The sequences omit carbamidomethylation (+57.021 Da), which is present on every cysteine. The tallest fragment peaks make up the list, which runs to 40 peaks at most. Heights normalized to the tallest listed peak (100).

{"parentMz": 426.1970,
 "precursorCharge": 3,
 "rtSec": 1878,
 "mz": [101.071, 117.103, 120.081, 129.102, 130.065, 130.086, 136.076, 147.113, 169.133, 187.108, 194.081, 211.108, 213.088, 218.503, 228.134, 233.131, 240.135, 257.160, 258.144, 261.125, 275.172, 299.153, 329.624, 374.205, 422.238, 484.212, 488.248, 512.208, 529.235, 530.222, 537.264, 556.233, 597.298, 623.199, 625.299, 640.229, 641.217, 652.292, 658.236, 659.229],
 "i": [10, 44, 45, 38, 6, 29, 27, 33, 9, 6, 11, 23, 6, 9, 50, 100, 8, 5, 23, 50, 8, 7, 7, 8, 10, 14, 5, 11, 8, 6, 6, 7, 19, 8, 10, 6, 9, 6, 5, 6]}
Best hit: no confident match

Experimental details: Biological source: Homo sapiens. Sample conditions: material: HDL from plasma; clinical group: hemodialysis, non-diabetic. Proteolytic enzyme: trypsin. Acquisition instrument: Q Exactive.